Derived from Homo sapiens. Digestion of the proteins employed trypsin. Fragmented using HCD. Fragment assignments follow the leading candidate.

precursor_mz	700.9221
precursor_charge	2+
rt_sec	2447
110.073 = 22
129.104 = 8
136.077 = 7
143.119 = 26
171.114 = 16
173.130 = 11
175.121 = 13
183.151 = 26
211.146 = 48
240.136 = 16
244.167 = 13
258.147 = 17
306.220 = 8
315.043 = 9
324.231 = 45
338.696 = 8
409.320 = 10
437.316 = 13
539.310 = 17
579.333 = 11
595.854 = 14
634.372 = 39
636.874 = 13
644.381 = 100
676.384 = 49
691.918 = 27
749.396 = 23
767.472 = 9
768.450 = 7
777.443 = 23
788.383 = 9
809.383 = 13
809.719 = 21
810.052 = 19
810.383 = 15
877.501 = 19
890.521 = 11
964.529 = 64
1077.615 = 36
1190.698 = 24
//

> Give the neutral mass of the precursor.
A neutral mass of 1399.830 Da follows from (m/z − 1.00728) × 2.

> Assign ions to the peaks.
y1-H2O+ at 129.104, a2+ at 183.151, b2+ at 211.146, y2+ at 244.167, b3-H2O+ at 306.220, b3+ at 324.231, a4+ at 409.320, b4+ at 437.316, y9++ at 539.310, y10++ at 595.854, y5+ at 634.372, y11++ at 644.381, precursor-H2O++ at 691.918, y6+ at 749.396, b7+ at 767.472, y7+ at 877.501, y8+ at 964.529, y9+ at 1077.615, y10+ at 1190.698

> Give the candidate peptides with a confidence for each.
LPLLSKDSRFPK
Match confidence: 0.99